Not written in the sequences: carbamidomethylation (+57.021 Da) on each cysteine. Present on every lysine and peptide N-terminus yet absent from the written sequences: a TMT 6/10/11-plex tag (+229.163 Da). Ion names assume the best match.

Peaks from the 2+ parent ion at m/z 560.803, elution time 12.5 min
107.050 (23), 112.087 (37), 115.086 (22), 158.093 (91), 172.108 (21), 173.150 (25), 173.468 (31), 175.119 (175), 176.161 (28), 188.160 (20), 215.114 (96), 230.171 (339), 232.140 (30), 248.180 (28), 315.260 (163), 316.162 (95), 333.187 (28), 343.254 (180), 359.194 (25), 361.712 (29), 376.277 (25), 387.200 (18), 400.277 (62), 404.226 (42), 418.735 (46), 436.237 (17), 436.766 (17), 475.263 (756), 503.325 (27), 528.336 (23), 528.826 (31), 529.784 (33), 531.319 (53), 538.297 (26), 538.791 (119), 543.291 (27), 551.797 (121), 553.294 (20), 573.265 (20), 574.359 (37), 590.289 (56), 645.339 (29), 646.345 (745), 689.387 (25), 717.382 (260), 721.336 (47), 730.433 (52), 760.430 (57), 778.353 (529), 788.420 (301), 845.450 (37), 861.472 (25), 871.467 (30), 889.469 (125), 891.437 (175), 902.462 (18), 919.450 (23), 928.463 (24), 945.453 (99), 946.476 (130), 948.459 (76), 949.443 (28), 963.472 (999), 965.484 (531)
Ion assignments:
175.12	y1
232.14	y2
333.19	y3
404.23	y4
475.26	y5
590.29	y6
721.34	y7
778.35	y8
343.25	b1
400.28	b2
531.32	b3
646.35	b4
717.38	b5
788.42	b6
889.47	b7
158.09	y1-NH3
215.11	y2-NH3
316.16	y3-NH3
387.20	y4-NH3
573.27	y6-NH3
315.26	a1
503.33	a3
689.39	a5
861.47	a7
551.80	p-H2O(2+)
112.09	imm R-NH3
230.17	tag ion
ID: IGMDAATGR
Confidence: firm
Formula: C43[13C]4H82N13[15N]O15S
Theoretical neutral mass: 1119.5909 Da
Share of listed intensity explained: 60%
Protein match: RRM domain-containing protein (CHLRE_06g275100v5, A0A2K3DNK6)
Taxon: Chlamydomonas reinhardtii
Neutral mass: 1119.591 Da
Order not shown by the fragments: none

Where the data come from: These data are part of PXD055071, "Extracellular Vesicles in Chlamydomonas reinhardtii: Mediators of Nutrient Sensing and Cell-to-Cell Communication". Species of origin: Chlamydomonas reinhardtii. Cells grown in TAP or nitrogen-free TAP under continuous light at 25 °C; extracellular vesicles isolated from culture medium and proteins analysed by LC-MS/MS on an Orbitrap Fusion. Conditions of this sample: material: extracellular vesicles from culture medium. Protease for the digest: trypsin. Measured on Orbitrap Fusion (HCD).